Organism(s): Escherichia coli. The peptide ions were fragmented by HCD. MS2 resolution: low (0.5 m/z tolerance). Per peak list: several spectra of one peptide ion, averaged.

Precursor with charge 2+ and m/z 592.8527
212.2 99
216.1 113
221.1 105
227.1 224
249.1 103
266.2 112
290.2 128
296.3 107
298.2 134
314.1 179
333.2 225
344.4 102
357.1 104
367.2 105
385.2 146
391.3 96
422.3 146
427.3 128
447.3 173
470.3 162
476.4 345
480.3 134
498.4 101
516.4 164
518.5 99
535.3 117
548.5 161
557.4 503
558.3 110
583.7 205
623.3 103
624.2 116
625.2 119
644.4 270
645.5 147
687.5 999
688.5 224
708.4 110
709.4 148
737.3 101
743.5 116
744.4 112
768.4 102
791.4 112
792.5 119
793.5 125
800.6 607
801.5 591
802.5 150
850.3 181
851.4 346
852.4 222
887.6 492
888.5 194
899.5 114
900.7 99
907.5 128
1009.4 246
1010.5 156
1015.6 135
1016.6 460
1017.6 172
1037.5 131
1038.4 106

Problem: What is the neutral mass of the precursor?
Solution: A neutral mass of 1183.691 Da follows from (m/z − 1.00728) × 2.

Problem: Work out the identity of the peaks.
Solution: 476.4 (y4), 687.5 (y6 +PN), 344.4 (y6 2+), 800.6 (y7 +L), 887.6 (y8 +S), 1016.6 (y9 +E), 557.4 (y10 2+ +P), 298.2 (b3 +APE), 385.2 (b4 +S), 498.4 (b5 +L), 709.4 (b7 +PN), 367.2 (b4-H2O), 480.3 (b5-H2O), 907.5 (b9-H2O), 357.1 (a4), 688.5 (y6 iso1), 888.5 (y8 iso1), 1017.6 (y9 iso1)

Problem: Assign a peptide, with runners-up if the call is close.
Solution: APESLPNPL[Label:13C(6)]LK, high

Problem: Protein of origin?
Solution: Probable ATP-binding protein YheS (yheS, P63389), residues 304 to 314.